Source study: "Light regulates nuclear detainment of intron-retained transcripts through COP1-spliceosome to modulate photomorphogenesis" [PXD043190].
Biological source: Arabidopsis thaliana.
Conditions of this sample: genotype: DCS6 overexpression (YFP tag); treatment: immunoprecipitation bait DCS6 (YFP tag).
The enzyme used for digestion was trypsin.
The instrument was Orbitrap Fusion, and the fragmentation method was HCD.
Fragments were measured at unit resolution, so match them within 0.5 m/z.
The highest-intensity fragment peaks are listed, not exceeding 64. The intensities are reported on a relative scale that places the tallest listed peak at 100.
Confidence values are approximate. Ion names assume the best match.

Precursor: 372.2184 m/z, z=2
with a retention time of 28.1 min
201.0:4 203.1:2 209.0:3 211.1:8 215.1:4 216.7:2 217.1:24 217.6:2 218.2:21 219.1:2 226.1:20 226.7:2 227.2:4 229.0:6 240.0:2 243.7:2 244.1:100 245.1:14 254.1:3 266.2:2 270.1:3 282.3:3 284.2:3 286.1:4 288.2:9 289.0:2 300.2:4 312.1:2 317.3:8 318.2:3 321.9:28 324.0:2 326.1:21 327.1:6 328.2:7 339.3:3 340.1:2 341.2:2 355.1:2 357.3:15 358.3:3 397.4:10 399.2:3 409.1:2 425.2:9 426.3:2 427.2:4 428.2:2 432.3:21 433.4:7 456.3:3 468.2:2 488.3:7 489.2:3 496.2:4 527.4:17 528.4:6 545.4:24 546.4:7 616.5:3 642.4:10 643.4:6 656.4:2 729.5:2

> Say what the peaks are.
217.1 = b2; 226.1 = y2-H2O; 244.1 = y2; 270.1 = b3-H2O; 288.2 = b3; 339.3 = y3-H2O; 357.3 = y3; 358.3 = y3 13C; 456.3 = y4; 527.4 = y5; 528.4 = y5 13C

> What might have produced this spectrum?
{"SEAVLPK": "95%"}

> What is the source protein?
Cysteine-rich repeat secretory protein 55 (CRRSP55, Q9LV60), residues 165 to 171 (shared; other genes: 3).

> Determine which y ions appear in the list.
y2, y3, y4 and y5.

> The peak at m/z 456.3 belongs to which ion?
m/z 456.3 represents y4, namely the last 4 residues (VLPK), charge 1+.